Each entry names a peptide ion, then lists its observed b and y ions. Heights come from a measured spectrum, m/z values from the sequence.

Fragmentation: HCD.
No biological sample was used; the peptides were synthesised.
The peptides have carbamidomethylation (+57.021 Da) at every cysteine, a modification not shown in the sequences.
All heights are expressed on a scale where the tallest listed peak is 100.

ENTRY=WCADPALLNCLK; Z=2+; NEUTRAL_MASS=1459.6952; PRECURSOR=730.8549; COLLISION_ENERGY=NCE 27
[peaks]
1274.623 ... 10 (y11)
1114.593 ... 61 (y10)
1043.555 ... 28 (y9)
928.528 ... 100 (y8)
927.439 ... 3 (b8)
831.476 ... 5 (y7)
814.355 ... 4 (b7)
760.439 ... 8 (y6)
701.271 ... 2 (b6)
647.354 ... 16 (y5)
637.815 ... 6 (y11++)
534.270 ... 13 (y4)
533.181 ... 22 (b4)
522.281 ... 2 (y9++)
464.768 ... 9 (y8++)
420.228 ... 4 (y3)
418.154 ... 8 (b3)
347.117 ... 43 (b2)
260.197 ... 2 (y2)
147.113 ... 3 (y1)

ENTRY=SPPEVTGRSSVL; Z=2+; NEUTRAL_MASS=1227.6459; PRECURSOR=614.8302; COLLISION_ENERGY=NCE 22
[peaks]
1097.559 ... 4 (b11)
1044.568 ... 100 (y10)
998.490 ... 7 (b10)
947.516 ... 9 (y9)
911.458 ... 2 (b9)
824.426 ... 3 (b8)
818.473 ... 12 (y8)
719.405 ... 22 (y7)
618.357 ... 12 (y6)
611.304 ... 9 (b6)
571.314 ... 40 (y11++)
561.336 ... 2 (y5)
549.283 ... 50 (b11++)
522.788 ... 67 (y10++)
510.256 ... 14 (b5)
499.749 ... 9 (b10++)
411.187 ... 10 (b4)
405.234 ... 2 (y4)
282.145 ... 3 (b3)
231.170 ... 4 (y2)
185.092 ... 41 (b2)
132.102 ... 3 (y1)

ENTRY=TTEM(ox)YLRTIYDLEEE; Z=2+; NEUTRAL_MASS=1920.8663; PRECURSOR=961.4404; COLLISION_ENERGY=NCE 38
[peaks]
1645.778 ... 5 (b13)
1516.735 ... 5 (b12)
1443.700 ... 11 (y11)
1403.651 ... 70 (b11)
1288.624 ... 9 (b10)
1280.637 ... 7 (y10)
1167.553 ... 18 (y9)
1125.561 ... 27 (b9)
1012.477 ... 32 (b8)
911.429 ... 25 (b7)
755.328 ... 2 (b6)
702.329 ... 5 (b11++)
642.244 ... 5 (b5)
506.742 ... 25 (b8++)
479.181 ... 18 (b4)
456.218 ... 20 (b7++)
406.146 ... 2 (y3)
332.145 ... 23 (b3)
277.103 ... 9 (y2)
203.103 ... 41 (b2)
148.060 ... 100 (y1)

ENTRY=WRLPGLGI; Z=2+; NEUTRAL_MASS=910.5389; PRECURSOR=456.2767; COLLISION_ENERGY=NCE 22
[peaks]
780.452 ... 63 (b7)
725.467 ... 4 (y7)
723.430 ... 100 (b6)
610.346 ... 15 (b5)
569.366 ... 7 (y6)
553.325 ... 1 (b4)
456.282 ... 59 (y5)
390.729 ... 21 (b7++)
362.219 ... 5 (b6++)
343.188 ... 6 (b2)
302.207 ... 4 (y3)
189.123 ... 75 (y2)
132.102 ... 25 (y1)

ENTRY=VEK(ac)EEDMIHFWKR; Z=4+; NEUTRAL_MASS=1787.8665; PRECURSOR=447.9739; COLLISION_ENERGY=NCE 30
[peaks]
886.505 ... 8 (y6)
773.421 ... 40 (y5)
772.336 ... 5 (b6)
695.832 ... 19 (y10++)
636.362 ... 70 (y4)
631.311 ... 21 (y9++)
566.790 ... 51 (y8++)
528.266 ... 19 (b4)
520.926 ... 14 (y11+++)
509.276 ... 45 (y7++)
489.293 ... 30 (y3)
443.756 ... 49 (y6++)
399.224 ... 38 (b3)
387.214 ... 100 (y5++)
378.196 ... 2 (y8+++)
339.853 ... 6 (y7+++)
318.684 ... 11 (y4++)
303.214 ... 7 (y2)
264.637 ... 5 (b4++)
229.118 ... 15 (b2)
175.119 ... 27 (y1)

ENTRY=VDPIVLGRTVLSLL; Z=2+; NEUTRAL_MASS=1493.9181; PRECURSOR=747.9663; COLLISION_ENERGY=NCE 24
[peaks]
1363.831 ... 5 (b13)
1280.830 ... 9 (y12)
1250.747 ... 34 (b12)
1183.777 ... 6 (y11)
1163.715 ... 37 (b11)
1070.693 ... 36 (y10)
1050.631 ... 29 (b10)
971.625 ... 44 (y9)
951.562 ... 9 (b9)
858.541 ... 52 (y8)
850.515 ... 3 (b8)
801.519 ... 4 (y7)
694.413 ... 3 (b7)
682.419 ... 21 (b13++)
640.919 ... 100 (y12++)
637.392 ... 25 (b6)
625.877 ... 29 (b12++)
582.361 ... 14 (b11++)
525.819 ... 11 (b10++)
524.308 ... 33 (b5)
476.285 ... 4 (b9++)
445.302 ... 18 (y4)
425.239 ... 26 (b4)
332.218 ... 25 (y3)
312.155 ... 15 (b3)
245.186 ... 48 (y2)
215.103 ... 8 (b2)
132.102 ... 9 (y1)

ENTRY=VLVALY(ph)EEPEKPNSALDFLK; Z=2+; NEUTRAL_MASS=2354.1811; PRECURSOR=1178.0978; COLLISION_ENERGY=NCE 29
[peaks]
1948.930 ... 8 (b17)
1859.846 ... 7 (y15)
1833.903 ... 7 (b16)
1616.817 ... 11 (y14)
1487.774 ... 10 (y13)
1358.731 ... 100 (y12)
1132.636 ... 18 (y10)
1072.022 ... 11 (y18++)
1022.487 ... 40 (y17++)
1004.541 ... 64 (y9)
997.464 ... 39 (b8)
986.969 ... 26 (y16++)
930.427 ... 7 (y15++)
868.422 ... 30 (b7)
739.379 ... 17 (b6)
635.376 ... 7 (y5)
522.292 ... 11 (y4)
496.349 ... 9 (b5)
407.265 ... 39 (y3)
383.265 ... 36 (b4)
312.228 ... 29 (b3)
260.197 ... 8 (y2)
213.160 ... 31 (b2)
147.113 ... 6 (y1)

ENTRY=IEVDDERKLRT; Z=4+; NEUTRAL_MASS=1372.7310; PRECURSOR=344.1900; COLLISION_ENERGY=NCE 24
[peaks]
566.309 ... 8 (y9++)
516.775 ... 100 (y8++)
459.262 ... 26 (y7++)
420.890 ... 3 (y10+++)
401.748 ... 41 (y6++)
389.251 ... 3 (y3)
377.875 ... 18 (y9+++)
344.853 ... 7 (y8+++)
337.227 ... 10 (y5++)
306.510 ... 7 (y7+++)
276.167 ... 1 (y2)
268.168 ... 12 (y6+++)
243.134 ... 8 (b2)
225.154 ... 4 (y5+++)

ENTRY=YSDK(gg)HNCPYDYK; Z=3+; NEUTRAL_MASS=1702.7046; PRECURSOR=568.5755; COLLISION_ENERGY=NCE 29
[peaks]
1116.453 ... 3 (b8)
1096.452 ... 9 (y8)
1019.400 ... 7 (b7)
959.393 ... 12 (y7)
859.369 ... 4 (b6)
845.350 ... 9 (y6)
770.828 ... 70 (y11++)
745.326 ... 5 (b5)
727.312 ... 29 (y10++)
697.775 ... 29 (b10++)
685.319 ... 40 (y5)
669.798 ... 28 (y9++)
640.262 ... 6 (b9++)
588.266 ... 4 (y4)
558.730 ... 3 (b8++)
548.729 ... 8 (y8++)
510.204 ... 8 (b7++)
430.188 ... 3 (b6++)
425.203 ... 11 (y3)
423.179 ... 3 (y6++)
373.167 ... 2 (b5++)
366.130 ... 3 (b3)
343.163 ... 3 (y5++)
310.176 ... 100 (y2)
251.103 ... 14 (b2)
147.113 ... 25 (y1)

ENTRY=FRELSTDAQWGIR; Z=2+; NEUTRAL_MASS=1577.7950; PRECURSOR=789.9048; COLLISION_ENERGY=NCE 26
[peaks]
1404.691 ... 8 (b12)
1275.633 ... 16 (y11)
1234.585 ... 5 (b10)
1146.590 ... 9 (y10)
1048.506 ... 9 (b9)
1033.506 ... 14 (y9)
946.474 ... 6 (y8)
849.410 ... 99 (b7)
845.426 ... 6 (y7)
734.383 ... 2 (b6)
730.399 ... 100 (y6)
716.371 ... 2 (y12++)
659.362 ... 3 (y5)
646.307 ... 6 (b11++)
531.304 ... 6 (y4)
433.219 ... 7 (b3)
345.224 ... 2 (y3)
304.177 ... 11 (b2)
288.203 ... 1 (y2)
175.119 ... 21 (y1)